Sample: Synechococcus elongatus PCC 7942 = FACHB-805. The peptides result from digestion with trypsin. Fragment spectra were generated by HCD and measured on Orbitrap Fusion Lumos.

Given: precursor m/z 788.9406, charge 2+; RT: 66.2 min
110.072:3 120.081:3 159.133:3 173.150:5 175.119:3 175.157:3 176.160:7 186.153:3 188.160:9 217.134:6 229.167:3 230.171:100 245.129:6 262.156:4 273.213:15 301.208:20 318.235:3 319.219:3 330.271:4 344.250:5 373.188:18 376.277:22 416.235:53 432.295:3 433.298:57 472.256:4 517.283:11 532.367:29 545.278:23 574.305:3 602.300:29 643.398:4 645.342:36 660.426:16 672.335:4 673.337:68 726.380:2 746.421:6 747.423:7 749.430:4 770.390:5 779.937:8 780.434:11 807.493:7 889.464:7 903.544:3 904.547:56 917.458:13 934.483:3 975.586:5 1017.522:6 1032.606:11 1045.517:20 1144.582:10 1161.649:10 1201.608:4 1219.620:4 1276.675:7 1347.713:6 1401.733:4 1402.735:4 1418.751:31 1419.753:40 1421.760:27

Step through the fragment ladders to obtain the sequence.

Taking the precursor at m/z 788.9406 with its charge of 2+, we get a neutral mass of 1575.867 Da.

y series from the C-terminal end, starting value H2O + H+ (19.018):
y1 376.277: +357.259 = K(+229.16)
y2 433.298: +57.021 = G
y3 532.367: +99.069 = V
y4 660.426: +128.059 = Q
y5 807.493: +147.067 = F
y6 904.547: +97.054 = P
y7 975.586: +71.039 = A
y8 1032.606: +57.020 = G
y9 1161.649: +129.043 = E
y10 1276.675: +115.026 = D
From: last y ion; to: whole peptide (MH+); difference: 300.20 = A with the terminal +229.16

Series: b; read from: N-terminus; start: a proton (1.007):
b1 301.208: +300.201 = A with the terminal +229.16
b2 416.235: +115.027 = D
b3 545.278: +129.043 = E
b4 602.300: +57.022 = G
b5 673.337: +71.037 = A
b6 770.390: +97.053 = P
b7 917.458: +147.068 = F
b8 1045.517: +128.059 = Q
b9 1144.582: +99.065 = V
b10 1201.608: +57.026 = G
MH+ - H2O - last b ion: 357.26 = K(+229.16)

Peptide matched to the spectrum: (tmt)-ADEGAPFQVGK(tmt), computed mass 1575.866 Da.

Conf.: confident
Peak labels: 120.081 imm(F) | 217.134 internal PF-CO | 230.171 cleaved tag | 245.129 internal PF | 273.213 a1 | 301.208 b1 | 373.188 internal PFQ | 376.277 y1 | 416.235 b2 | 433.298 y2 | 472.256 internal PFQV | 517.283 a3 | 532.367 y3 | 545.278 b3 | 574.305 a4 | 602.300 b4 | 643.398 y4-NH3 | 645.342 a5 | 660.426 y4 | 673.337 b5 | 770.390 b6 | 779.937 precursor-H2O^2 | 780.434 precursor-NH3^2 | 807.493 y5 | 889.464 a7 | 904.547 y6 | 917.458 b7 | 975.586 y7 | 1017.522 a8 | 1032.606 y8 | 1045.517 b8 | 1144.582 b9 | 1161.649 y9 | 1201.608 b10 | 1276.675 y10